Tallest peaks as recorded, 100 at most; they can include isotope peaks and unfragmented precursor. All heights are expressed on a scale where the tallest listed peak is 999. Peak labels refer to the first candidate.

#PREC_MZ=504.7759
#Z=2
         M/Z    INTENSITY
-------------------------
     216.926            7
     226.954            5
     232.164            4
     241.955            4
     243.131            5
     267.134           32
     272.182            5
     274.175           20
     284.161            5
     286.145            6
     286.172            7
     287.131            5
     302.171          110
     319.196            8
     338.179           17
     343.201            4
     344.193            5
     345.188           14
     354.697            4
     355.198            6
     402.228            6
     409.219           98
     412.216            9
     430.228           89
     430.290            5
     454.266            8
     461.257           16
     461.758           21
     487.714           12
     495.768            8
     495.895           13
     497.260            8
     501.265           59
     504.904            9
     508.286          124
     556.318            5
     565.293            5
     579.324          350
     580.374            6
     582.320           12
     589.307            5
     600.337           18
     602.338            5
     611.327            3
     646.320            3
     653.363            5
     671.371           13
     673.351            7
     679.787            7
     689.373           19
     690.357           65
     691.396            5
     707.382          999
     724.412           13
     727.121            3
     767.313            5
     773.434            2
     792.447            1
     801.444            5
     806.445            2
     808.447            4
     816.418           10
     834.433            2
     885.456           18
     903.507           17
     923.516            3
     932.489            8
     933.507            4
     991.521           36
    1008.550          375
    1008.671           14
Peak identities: 338.179: y2 +YR, 409.219: y3 +A, 508.286: y4 +V, 579.324: y5 +A, 707.382: y6 +Q, 461.257: y7^2 +K[hydroxyisobutyryl], 302.171: b2 +SK[hydroxyisobutyryl], 430.228: b3 +Q, 501.265: b4 +A, 600.337: b5 +V, 671.371: b6 +A, 834.433: b7 +Y, 690.357: y6-NH3, 284.161: b2-H2O, 412.216: b3-H2O, 582.320: b5-H2O, 653.363: b6-H2O, 816.418: b7-H2O, 274.175: a2, 495.768: p-H2O^2, 1008.550: p
Match: SK[hydroxyisobutyryl]QAVAYR (90%)
PTMs: hydroxyisobutyrylation on K2
Chemical formula: C44H73N13O14
Monoisotopic mass: 1007.5400 Da
Share of listed intensity explained: 85%
Bond coverage: 7 of 7
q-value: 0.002
Cleavage: one end was not made by the enzyme

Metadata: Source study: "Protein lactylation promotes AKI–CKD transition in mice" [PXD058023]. Sampled organism(s): Mus musculus. Conditions of this sample: material: kidney. enzyme=trypsin. Acquired on timsTOF Pro. These are deconvoluted peaks, so an ion of higher charge, the precursor included, can appear at its 1+ m/z.